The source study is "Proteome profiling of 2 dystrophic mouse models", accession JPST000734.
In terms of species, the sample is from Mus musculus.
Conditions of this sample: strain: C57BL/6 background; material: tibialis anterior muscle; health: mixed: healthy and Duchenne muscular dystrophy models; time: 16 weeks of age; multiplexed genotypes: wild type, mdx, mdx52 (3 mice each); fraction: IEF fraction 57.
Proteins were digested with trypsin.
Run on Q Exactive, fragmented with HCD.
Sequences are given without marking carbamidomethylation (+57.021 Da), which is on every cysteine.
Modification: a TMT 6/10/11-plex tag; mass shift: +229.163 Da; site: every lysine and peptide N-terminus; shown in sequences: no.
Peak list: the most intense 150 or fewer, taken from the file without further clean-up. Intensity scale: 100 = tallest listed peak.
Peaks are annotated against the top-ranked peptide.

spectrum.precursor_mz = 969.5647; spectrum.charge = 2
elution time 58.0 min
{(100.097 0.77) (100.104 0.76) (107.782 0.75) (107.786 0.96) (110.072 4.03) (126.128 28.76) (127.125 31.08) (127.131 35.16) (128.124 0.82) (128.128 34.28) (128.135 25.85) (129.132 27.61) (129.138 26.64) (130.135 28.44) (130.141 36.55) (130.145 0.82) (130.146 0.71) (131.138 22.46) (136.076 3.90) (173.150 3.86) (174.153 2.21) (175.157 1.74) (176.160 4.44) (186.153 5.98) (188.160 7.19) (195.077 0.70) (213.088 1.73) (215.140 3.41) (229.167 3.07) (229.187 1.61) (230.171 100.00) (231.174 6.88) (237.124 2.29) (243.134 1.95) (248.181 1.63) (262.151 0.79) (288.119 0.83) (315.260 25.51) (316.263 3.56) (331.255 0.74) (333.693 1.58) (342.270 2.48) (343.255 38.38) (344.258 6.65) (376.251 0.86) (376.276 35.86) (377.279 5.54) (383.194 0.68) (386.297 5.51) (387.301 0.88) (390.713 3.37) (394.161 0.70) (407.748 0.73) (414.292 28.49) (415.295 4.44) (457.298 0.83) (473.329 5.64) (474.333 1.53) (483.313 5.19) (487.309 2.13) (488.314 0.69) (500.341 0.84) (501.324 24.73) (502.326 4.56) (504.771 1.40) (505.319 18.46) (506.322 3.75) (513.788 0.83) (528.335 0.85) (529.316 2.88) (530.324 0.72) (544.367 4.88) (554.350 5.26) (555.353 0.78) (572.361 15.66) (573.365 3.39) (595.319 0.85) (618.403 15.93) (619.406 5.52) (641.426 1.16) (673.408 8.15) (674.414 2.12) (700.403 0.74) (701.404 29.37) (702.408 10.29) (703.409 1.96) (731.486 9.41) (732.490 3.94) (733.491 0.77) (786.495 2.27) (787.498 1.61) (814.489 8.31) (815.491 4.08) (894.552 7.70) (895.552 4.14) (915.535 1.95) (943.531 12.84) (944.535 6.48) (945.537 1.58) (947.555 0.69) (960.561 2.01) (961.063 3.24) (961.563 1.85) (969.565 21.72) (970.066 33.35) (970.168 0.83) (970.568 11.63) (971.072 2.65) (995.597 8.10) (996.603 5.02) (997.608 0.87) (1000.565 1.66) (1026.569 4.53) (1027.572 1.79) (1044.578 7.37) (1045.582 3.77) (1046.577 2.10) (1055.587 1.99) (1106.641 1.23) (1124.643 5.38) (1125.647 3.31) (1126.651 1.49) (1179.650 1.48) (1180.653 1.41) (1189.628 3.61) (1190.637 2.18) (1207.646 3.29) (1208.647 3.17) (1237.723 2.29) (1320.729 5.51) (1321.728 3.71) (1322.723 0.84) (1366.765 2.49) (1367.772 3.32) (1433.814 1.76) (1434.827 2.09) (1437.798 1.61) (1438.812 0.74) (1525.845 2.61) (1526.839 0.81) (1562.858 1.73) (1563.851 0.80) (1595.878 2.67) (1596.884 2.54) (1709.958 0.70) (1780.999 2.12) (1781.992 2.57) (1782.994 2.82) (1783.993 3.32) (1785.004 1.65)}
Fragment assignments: none
Likeliest peptide: unidentified